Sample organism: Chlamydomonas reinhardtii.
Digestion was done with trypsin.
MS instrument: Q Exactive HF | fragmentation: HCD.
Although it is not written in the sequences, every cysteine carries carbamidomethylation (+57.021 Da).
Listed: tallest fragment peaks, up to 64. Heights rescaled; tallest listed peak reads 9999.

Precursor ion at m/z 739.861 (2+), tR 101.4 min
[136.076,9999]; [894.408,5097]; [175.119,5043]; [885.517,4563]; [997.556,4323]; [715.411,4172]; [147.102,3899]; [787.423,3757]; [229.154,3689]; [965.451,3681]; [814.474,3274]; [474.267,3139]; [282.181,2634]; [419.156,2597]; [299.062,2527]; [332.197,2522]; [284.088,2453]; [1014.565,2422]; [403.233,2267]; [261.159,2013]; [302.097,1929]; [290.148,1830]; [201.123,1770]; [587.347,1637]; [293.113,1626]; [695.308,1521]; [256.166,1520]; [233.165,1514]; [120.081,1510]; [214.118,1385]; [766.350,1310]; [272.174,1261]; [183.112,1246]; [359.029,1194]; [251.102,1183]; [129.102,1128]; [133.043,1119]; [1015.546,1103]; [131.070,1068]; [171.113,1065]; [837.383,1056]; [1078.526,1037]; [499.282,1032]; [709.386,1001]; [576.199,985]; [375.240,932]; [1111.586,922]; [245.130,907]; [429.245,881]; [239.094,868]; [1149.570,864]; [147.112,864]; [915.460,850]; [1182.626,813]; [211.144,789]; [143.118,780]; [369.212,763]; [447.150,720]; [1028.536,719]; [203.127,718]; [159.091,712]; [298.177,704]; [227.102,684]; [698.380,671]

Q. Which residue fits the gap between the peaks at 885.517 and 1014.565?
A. The match is glutamate (E): gap 129.048, residue mass 129.043.

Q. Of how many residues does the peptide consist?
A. 13 residues long.

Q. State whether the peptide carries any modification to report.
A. No, nothing to report.

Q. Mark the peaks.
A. [(136.076, "imm. Y"), (175.119, "y1"), (885.517, "y8"), (715.411, "y6"), (814.474, "y7"), (474.267, "y4"), (284.088, "b3-H2O"), (1014.565, "y9"), (403.233, "y3"), (302.097, "b3"), (290.148, "y2"), (587.347, "y5"), (576.199, "b5-H2O"), (447.150, "b4-H2O"), (698.380, "y6-NH3")]

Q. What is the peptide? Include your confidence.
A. EGDYEAVQIALDR
Probability: 99%

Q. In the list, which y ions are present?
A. y1, y2, y3, y4, y5, y6, y7, y8 and y9.

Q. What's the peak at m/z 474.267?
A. The ion observed at m/z 474.267 is y4. It represents the last 4 residues (ALDR), charge 1+.

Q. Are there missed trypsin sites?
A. Zero.

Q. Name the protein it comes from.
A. Axonemal inner arm dynein I1/f subunit (FAP120, A8I2N3), residues 36 to 48.